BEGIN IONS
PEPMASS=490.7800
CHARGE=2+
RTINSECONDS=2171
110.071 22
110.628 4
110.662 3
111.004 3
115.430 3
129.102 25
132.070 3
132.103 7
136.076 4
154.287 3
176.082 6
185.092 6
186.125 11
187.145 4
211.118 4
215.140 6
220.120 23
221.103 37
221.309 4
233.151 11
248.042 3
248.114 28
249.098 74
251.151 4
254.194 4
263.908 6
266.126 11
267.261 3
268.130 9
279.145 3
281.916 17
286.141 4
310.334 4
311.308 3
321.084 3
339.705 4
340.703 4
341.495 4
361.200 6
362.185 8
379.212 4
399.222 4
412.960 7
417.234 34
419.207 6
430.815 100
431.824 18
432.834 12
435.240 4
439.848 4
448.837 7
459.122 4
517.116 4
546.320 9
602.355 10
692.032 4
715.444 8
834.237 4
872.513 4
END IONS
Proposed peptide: QHIGKPSTI
Assignment confidence: very high, 99%
Error: +0.4 ppm; Matched intensity: 41%; Source protein: Large ribosomal subunit protein uL2 (RPL8, P62917); Position in protein: 217-225; Order not shown by the fragments: Q1-H2, G4-K5, P6-S7
Fragment assignments: 249.098: b2-NH3, 417.234: y4, 248.114: b2-H2O, 110.071: imm(H), 233.151: y2, 266.126: b2, 602.355: y6, 268.130: int PST-H2O, 546.320: b5-H2O, 362.185: b3-NH3, 715.444: y7, 132.103: y1, 419.207: b4-NH3, 361.200: b3-H2O, 215.140: y2-H2O, 286.141: int PST, 379.212: b3, 399.222: y4-H2O

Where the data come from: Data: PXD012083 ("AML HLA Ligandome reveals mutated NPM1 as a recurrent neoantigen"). Taxon: Homo sapiens. The analysis was done without digesting the sample with a protease. Fragmented using HCD.